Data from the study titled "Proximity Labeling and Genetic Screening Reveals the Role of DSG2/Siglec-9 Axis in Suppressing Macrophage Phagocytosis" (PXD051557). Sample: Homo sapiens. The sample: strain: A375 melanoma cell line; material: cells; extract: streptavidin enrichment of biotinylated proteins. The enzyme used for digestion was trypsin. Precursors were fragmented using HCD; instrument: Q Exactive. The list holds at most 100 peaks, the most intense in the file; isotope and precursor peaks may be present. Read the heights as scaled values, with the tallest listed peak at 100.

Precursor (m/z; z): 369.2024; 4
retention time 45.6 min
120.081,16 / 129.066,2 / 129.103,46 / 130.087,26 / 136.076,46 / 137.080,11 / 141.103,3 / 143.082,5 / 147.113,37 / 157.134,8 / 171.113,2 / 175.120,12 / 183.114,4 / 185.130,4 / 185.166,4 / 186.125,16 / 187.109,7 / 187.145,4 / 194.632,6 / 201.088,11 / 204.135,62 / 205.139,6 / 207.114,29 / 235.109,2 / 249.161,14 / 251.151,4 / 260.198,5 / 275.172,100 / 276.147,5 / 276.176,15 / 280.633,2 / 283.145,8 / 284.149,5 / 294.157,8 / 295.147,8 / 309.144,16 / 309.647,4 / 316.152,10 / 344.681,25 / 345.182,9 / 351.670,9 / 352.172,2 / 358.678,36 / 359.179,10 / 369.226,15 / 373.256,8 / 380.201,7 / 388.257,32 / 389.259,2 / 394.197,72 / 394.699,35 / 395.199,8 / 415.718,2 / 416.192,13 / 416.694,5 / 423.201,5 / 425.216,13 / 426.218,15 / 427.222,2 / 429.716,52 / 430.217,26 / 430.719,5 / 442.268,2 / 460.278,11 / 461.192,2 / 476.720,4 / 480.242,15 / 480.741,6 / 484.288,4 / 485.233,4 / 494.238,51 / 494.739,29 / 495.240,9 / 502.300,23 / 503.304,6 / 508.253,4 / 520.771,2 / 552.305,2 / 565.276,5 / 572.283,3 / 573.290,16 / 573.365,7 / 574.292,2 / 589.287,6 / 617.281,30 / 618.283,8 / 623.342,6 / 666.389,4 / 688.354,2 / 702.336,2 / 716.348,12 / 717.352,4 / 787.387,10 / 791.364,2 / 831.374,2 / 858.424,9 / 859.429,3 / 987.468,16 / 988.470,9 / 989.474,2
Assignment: LSGSLDEEVGRRR
Assignment confidence: 90%
Alternative assignments: nothing close
Calculated mass: 1472.7696 Da | Precursor error: +7.4 ppm | Species: Homo sapiens | Observed mass: 1472.780 Da | Stretches of unproven order: L1-D6, V9-G10
Assigned peaks: y1 (175.12); b6 (573.29); b7 (702.34); b8 (831.37); b10 (987.47); b11 2+ (572.28); b2-H2O (183.11); b6 isotope (574.29); b10 isotope (988.47); b10 2nd isotope (989.47)